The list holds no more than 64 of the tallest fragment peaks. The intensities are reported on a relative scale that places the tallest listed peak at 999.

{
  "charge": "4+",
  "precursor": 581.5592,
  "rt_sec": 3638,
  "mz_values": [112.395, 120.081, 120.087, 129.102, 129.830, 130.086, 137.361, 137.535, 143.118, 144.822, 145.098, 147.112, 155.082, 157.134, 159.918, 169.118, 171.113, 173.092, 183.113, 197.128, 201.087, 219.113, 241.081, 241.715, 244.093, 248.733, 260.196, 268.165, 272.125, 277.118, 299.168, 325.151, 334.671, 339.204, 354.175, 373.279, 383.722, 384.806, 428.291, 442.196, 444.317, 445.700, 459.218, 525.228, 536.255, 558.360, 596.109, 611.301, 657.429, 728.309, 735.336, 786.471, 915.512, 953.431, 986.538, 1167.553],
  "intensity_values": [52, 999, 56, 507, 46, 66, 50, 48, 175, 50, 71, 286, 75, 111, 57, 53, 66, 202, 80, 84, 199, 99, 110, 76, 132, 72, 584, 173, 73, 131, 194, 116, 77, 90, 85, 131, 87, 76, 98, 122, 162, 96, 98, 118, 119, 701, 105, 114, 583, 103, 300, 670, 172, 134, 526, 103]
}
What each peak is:
147.112 y1
260.196 y2
373.279 y3
444.317 y4
558.360 y5
657.429 y6
786.471 y7
915.512 y8
986.538 y9
459.218 b4
735.336 b6
953.431 b8
1167.553 b10
129.102 y1-H2O
130.086 y1-NH3
442.196 b4-NH3
143.118 AV-CO internal
145.098 TA-CO internal
155.082 TA-H2O internal
171.113 AV internal
173.092 TA internal
201.087 AE internal
219.113 FA internal
244.093 DQ internal
277.118 FE internal
299.168 NAI internal
120.081 immonium F
Proposed sequence: SKDQFEFALTAVAEEVNAILK (confidence 0.99)
Mods: none
Calculated mass: 2322.2107 Da
Error: -1.3 ppm
Explained intensity: 75%
Bonds covered: 13 of 20
Protein: Receptor-type tyrosine-protein phosphatase-like N (PTPRN, Q16849)
Residues: 955-975
Observed mass: 2322.208 Da
Stretches of unproven order: S1-Q4, F5-E6, F7-A8, L9-T10, A11-V12

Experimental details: Species sampled: Homo sapiens. The protein sample was treated with trypsin for digestion. Fragmentation technique: HCD.